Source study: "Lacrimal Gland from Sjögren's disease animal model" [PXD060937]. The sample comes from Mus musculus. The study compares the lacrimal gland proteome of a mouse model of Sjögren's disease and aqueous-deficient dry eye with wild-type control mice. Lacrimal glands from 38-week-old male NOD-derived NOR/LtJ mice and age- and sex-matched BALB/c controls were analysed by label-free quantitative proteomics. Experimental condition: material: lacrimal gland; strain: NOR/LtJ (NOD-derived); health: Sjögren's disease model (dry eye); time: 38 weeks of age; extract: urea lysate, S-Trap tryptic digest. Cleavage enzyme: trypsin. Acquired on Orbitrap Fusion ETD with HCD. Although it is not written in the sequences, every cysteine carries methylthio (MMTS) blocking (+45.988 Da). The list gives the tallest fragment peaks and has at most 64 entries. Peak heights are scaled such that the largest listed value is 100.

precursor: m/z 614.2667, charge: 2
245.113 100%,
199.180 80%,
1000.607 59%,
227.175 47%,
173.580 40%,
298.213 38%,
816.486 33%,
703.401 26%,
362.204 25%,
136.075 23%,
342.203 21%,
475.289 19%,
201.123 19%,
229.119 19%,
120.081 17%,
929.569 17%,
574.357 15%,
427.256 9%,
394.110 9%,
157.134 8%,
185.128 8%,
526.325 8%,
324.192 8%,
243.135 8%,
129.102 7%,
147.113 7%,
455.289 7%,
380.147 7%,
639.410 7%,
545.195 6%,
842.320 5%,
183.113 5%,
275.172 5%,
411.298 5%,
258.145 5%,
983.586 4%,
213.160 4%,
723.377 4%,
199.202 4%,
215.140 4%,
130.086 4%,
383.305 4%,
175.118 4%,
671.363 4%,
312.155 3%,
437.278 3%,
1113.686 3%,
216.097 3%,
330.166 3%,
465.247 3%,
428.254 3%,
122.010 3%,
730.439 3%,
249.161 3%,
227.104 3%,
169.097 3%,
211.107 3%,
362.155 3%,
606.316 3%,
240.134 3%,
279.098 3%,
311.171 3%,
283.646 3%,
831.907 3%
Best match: EVLITDYCPE - 99%
Modifications: only the fixed ones; Chemical formula: C53H82N10O19S2; Precursor error: -0.9 ppm; Intensity explained: 28%; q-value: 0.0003; From protein: Odorant-binding protein 1a (Obp1a, Q9D3H2); Location: 154-163; Taxon: Mus musculus; Neutral mass: 1226.519 Da; Order taken from the database: E1-V2, T5-D6, P9-E10
Fragment matches: 136.08 [immonium Y], 201.12 [a2], 211.11 [b2-H2O], 227.10 [y2-H2O], 229.12 [b2], 245.11 [y2], 312.16 [int ITD-H2O], 324.19 [b3-H2O], 330.17 [int ITD], 342.20 [b3], 380.15 [int TDY], 394.11 [y3], 437.28 [b4-H2O], 455.29 [b4], 671.36 [b6]
Likely also present: LIALLEVLSQK (2+), giving 147.11 [y1], 227.18 [b2], 275.17 [y2], 298.21 [b3], 362.20 [y3], 411.30 [b4], 475.29 [y4], 574.36 [y5], 703.40 [y6], 816.49 [y7], 929.57 [y8], 1000.61 [y9], 1113.69 [y10]